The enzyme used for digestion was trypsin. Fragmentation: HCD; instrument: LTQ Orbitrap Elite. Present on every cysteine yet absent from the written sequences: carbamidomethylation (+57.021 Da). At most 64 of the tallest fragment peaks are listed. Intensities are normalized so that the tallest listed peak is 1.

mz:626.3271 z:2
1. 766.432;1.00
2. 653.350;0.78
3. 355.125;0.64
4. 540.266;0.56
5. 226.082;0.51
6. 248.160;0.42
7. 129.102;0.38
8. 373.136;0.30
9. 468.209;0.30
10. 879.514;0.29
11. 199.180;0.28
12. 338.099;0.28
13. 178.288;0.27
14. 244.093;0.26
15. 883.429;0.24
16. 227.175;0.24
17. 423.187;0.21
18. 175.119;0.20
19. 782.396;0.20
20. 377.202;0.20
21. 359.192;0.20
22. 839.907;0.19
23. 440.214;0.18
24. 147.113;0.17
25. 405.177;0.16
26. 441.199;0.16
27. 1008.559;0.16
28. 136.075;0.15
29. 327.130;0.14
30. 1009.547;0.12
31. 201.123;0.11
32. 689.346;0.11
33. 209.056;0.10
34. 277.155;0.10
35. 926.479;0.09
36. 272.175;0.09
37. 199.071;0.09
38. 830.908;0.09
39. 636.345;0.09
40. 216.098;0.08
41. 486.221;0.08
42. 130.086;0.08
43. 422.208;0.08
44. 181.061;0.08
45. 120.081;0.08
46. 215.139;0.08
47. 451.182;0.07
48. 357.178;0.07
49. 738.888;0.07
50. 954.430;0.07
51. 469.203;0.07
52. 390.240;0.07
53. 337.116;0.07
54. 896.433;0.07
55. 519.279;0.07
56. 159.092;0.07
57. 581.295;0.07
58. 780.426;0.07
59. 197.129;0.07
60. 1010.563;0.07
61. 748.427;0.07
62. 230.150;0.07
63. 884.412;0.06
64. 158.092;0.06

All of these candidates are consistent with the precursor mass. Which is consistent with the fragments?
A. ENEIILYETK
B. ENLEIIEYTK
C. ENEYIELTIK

A; ENEIILYETK. b and y ions matched to peaks: 11 for A, 9 for B and 5 for C.

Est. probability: 99%
Labelled peaks: 147.113: y1 | 248.160: y2 | 377.202: y3 | 540.266: y4 | 653.350: y5 | 766.432: y6 | 879.514: y7 | 1008.559: y8 | 244.093: b2 | 373.136: b3 | 486.221: b4 | 129.102: y1-H2O | 130.086: y1-NH3 | 230.150: y2-H2O | 359.192: y3-H2O | 748.427: y6-H2O | 226.082: b2-H2O | 355.125: b3-H2O | 468.209: b4-H2O | 581.295: b5-H2O | 216.098: a2 | 199.180: II-CO internal | 227.175: II internal | 277.155: LY internal | 357.178: NEI internal | 390.240: ILY internal | 519.279: ILYE internal | 136.075: imm. Y